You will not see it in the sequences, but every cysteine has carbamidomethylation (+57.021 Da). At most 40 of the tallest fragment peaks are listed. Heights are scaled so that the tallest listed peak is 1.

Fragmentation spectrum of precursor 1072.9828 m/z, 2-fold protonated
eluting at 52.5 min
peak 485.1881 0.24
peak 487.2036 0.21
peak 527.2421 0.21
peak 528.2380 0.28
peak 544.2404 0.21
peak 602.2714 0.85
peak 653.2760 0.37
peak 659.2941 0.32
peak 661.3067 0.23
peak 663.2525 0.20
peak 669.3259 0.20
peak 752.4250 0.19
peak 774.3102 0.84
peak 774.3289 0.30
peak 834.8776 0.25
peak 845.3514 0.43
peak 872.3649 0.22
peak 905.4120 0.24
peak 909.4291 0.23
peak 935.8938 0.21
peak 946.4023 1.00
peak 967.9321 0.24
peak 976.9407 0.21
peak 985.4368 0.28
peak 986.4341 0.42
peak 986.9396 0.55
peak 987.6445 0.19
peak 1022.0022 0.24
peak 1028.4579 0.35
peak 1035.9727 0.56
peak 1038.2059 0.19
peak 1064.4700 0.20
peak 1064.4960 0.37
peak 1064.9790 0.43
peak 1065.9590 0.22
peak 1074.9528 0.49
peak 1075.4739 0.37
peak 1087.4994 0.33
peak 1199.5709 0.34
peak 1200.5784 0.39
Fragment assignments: 602.2714 -> y_6 | 659.2941 -> y_7 +G | 774.3289 -> y_8 +N(+0.98) | 845.3514 -> y_9 +A | 946.4023 -> y_10 +T | 985.4368 -> b_9 | 1199.5709 -> b_11 +TI | 487.2036 -> y_5-H2O | 1028.4579 -> y_20-H2O^2 | 976.9407 -> b_19-H2O^2 | 1064.4700 -> parent-NH3^2 | 527.2421 -> internal PENSV | 1064.9790 -> parent-NH3^2 13C | 1200.5784 -> b_11 13C
Rank 1: ALNPSHFMSTITAN(+0.98)GPENSVG
Confidence: probable, 85%
Calculated monoisotopic mass: 2143.9844 Da | Precursor error: -15.6 ppm | Bonds covered: 6 of 20 | Neutral mass: 2143.951 Da | Stretches of unproven order: A1-S9, T10-I11, P16-G21

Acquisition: Sample conditions: organism: Macaca fascicularis; material: sperm. The proteins had been digested by trypsin. Instrument = timsTOF Pro.